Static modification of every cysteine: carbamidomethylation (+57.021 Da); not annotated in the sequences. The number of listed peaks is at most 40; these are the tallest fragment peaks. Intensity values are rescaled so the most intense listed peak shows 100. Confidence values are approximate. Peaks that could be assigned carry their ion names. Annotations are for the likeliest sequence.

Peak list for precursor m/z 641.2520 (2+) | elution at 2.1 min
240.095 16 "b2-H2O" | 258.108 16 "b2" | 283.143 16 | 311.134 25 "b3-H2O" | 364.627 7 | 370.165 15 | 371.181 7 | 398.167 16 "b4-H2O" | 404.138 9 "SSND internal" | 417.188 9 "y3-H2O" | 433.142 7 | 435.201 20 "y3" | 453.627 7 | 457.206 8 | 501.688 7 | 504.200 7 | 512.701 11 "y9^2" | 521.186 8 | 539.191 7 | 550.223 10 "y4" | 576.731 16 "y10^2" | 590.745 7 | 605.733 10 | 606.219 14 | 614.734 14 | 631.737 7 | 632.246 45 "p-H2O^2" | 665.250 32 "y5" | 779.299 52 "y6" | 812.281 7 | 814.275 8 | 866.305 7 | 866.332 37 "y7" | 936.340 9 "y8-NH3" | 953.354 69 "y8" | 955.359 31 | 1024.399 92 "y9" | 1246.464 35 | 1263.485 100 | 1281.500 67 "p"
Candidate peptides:
- EQASSNDDMER | 0.99
Mods: none | Elemental formula: C47H76N16O24S | Calculated mass: 1280.4939 Da | Precursor mass error: -3.5 ppm | Matched intensity: 62% | Backbone bonds with an ion: 8 of 10 | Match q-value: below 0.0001 | Neutral mass: 1280.489 Da

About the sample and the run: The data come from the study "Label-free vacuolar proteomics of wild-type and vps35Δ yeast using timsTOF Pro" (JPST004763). Sample source (organism): Saccharomyces cerevisiae. Sample conditions: strain: BY4741; material: isolated vacuoles; genotype: vps35 deletion; time: stationary phase. Peptides were produced with trypsin as the protease. Instrument: timsTOF Pro.